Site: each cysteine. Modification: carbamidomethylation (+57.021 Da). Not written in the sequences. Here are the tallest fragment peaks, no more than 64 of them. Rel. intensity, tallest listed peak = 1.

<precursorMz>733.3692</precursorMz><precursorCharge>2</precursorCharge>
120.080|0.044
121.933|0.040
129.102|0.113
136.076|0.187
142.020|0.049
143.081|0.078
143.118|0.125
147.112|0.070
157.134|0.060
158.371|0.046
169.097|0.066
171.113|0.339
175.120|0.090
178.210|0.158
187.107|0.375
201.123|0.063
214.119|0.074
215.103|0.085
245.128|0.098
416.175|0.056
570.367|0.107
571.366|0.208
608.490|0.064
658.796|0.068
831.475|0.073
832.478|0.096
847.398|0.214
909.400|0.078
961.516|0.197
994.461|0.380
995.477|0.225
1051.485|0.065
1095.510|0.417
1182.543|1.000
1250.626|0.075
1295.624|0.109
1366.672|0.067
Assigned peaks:
* 175.12 = y1
* 847.40 = y6
* 994.46 = y7
* 1095.51 = y8
* 1182.54 = y9
* 1295.62 = y10
* 1366.67 = y11
* 171.11 = b2
* 143.12 = a2
* 201.12 = internal LS
* 120.08 = imm F
Top candidate: VALSTFDWELER
Probability correct: 99%
Modified residues: none; Formula: C67H100N16O21; Calculated monoisotopic mass: 1464.7249 Da; Cleavages seen: 7 of 11; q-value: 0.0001; Protein's organism: Trichoplusia ni; Neutral mass: 1464.724 Da; Residues whose order the peaks leave open: D7-E11

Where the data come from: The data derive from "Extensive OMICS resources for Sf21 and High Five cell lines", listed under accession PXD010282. The study covers Spodoptera frugiperda and Trichoplusia ni. Experimental condition: strain: High Five; material: cells; extract: tryptic peptides, high pH reversed-phase prefractionated; method: MaxQuant Andromeda peak list, HCD FTMS. Digestion enzyme: trypsin. The peak lists were processed by MaxQuant, which moves fragments of known charge to their 1+ m/z.